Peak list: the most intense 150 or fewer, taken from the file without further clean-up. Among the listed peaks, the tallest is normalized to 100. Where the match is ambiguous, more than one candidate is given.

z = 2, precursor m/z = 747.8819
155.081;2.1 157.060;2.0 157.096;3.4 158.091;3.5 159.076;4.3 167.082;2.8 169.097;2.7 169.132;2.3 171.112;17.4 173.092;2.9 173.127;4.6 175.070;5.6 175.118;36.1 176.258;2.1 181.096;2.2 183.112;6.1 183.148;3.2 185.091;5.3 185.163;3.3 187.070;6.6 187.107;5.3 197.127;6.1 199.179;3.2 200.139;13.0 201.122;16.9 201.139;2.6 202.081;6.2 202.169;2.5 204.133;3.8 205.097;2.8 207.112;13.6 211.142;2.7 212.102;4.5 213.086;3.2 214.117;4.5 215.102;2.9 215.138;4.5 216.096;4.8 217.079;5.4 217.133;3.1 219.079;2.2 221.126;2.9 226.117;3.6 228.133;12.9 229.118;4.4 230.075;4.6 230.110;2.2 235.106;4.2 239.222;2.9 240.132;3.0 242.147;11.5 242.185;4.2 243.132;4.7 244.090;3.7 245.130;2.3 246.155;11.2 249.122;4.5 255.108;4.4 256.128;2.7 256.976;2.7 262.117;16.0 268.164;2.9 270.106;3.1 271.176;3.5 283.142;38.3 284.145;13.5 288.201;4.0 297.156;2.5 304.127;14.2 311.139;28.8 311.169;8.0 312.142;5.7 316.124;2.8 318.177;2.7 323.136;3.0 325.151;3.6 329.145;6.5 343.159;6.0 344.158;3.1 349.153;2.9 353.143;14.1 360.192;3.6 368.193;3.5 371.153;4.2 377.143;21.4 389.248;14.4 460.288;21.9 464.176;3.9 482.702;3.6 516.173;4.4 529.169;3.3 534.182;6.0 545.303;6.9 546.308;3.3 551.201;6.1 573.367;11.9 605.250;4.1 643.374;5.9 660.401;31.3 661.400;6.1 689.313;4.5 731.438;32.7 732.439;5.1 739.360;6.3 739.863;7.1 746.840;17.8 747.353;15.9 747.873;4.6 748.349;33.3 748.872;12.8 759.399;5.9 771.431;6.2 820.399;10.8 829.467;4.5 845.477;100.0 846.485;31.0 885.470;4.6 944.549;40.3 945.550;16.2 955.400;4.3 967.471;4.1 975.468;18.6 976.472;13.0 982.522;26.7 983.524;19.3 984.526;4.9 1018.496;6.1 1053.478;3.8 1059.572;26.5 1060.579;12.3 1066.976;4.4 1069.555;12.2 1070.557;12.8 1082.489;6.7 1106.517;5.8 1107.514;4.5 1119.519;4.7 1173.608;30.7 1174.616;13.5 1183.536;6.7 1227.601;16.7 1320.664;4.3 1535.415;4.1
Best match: SSFNDVNASIATIR
Chance of being right: 0.99
Formula: C63H103N19O23
Calculated mass: 1493.7474 Da
Intensity explained: 50%
Cleavages seen: 12 of 13
Measured neutral mass: 1493.749 Da
Stretches of unproven order: none
Peak assignments:
175.118 → y1
288.201 → y2
389.248 → y3
460.288 → y4
573.367 → y5
660.401 → y6
731.438 → y7
845.477 → y8
944.549 → y9
1059.572 → y10
1173.608 → y11
175.070 → b2
551.201 → b5
1106.517 → b11
158.091 → y1-17
271.176 → y2-17
643.374 → y6-17
157.060 → b2-18
304.127 → b3-18
534.182 → b5-17
739.360 → p-17^2
747.873 → p^2
155.081 → int. AT-18
159.076 → int. AS
173.092 → int. AT
173.127 → int. SI-28
183.112 → int. SI-18
187.107 → int. DV-28
197.127 → int. TI-18
201.122 → int. SI
202.081 → int. ND-28
207.112 → int. SF-28
214.117 → int. VN
215.102 → int. DV
215.138 → int. TI
230.075 → int. ND
235.106 → int. SF
262.117 → int. FN
329.145 → int. NDV
377.143 → int. FND
464.176 → int. SFND
661.400 → y6+i
732.439 → y7+i
739.863 → p-17^2+i
846.485 → y8+i
945.550 → y9+i
1060.579 → y10+i
1107.514 → b11+i
1174.616 → y11+i

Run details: Proteolysis: trypsin. Fragmentation was carried out by HCD, with Q Exactive as the instrument.